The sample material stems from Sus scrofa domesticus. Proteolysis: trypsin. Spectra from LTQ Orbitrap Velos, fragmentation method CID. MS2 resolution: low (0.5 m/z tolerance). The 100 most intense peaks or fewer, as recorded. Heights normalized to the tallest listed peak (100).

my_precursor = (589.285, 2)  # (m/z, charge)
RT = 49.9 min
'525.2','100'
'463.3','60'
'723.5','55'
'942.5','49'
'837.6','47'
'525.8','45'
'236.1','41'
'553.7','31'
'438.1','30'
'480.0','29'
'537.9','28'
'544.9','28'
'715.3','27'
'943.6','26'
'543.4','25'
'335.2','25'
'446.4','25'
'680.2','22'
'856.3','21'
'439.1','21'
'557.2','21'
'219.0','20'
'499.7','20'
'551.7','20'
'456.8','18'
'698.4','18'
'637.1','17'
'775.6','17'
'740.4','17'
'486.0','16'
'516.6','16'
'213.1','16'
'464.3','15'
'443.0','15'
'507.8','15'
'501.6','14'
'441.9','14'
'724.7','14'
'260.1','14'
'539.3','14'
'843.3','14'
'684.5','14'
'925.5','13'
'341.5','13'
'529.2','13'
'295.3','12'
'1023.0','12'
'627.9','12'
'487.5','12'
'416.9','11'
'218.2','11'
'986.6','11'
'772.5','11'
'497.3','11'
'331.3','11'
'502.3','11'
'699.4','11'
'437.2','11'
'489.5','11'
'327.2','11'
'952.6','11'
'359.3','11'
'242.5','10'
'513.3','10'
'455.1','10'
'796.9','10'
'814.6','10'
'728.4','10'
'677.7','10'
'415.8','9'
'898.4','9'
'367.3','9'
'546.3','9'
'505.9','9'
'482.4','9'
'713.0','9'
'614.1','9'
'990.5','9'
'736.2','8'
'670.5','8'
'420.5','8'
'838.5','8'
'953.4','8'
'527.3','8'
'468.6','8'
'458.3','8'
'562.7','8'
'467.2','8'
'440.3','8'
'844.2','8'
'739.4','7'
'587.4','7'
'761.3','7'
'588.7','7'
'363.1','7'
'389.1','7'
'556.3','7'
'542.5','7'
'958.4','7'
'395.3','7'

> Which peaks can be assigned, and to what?
y2 = 236.1, y3 = 335.2, y4 = 463.3, y6 = 723.5, y7 = 837.6, y8 = 952.6, y9^2+ = 525.2, y10^2+ = 553.7, b5 = 455.1, b7 = 715.3, b9 = 942.5, y2-18 = 218.2, b5-18 = 437.2, b5-17 = 438.1, b7-17 = 698.4, y4 13C = 464.3, y7 13C = 838.5, b9 13C = 943.6

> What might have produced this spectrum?
1. AGPDNFLKVC[Carbamidomethyl]G [high]

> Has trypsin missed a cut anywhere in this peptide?
1, namely after K8.